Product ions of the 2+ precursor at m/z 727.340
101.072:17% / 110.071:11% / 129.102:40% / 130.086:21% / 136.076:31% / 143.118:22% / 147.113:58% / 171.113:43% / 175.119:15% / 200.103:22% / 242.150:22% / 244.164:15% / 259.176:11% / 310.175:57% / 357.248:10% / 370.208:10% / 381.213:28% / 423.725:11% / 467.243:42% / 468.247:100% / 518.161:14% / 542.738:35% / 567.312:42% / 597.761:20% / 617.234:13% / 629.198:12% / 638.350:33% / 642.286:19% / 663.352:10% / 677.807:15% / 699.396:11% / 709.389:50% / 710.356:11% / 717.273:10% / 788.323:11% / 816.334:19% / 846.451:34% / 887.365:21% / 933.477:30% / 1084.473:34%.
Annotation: [(147.113, "y1 +K"), (310.175, "y2 +Y"), (381.213, "y3 +A"), (468.247, "y4 +S"), (567.312, "y5 +V"), (638.350, "y6 +A"), (709.389, "y7 +A"), (846.451, "y8 +H"), (423.725, "y8^2+"), (933.477, "y9 +S"), (467.243, "y9^2+"), (1084.473, "y10 +C(triox)"), (542.738, "y10^2+"), (642.286, "y12^2+ +AQ"), (677.807, "y13^2+ +A"), (171.113, "b2 +VA"), (242.150, "b3 +A"), (370.208, "b4 +Q"), (816.334, "b8"), (887.365, "b9 +A"), (129.102, "y1-H2O"), (130.086, "y1-NH3"), (597.761, "y11-H2O^2+"), (143.118, "a2"), (200.103, "int. AQ"), (101.072, "immonium Q"), (110.071, "immonium H"), (136.076, "immonium Y")]
Call: VAAQC(triox)SHAAVSAYK (very likely)
Explained intensity: 86%
Cleavages seen: 13 of 13
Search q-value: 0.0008
Source protein: Peptidyl-tRNA hydrolase 2, mitochondrial (Ptrh2, Q8R2Y8)
Organism: Mus musculus
Stretches of unproven order: none

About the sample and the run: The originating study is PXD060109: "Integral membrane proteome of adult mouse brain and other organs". Taxonomy: Mus musculus. Sample details: genotype: wild type; material: bladder; extract: integral membrane fraction (carbonate-extracted); time: adult. Enzyme used for proteolysis: trypsin.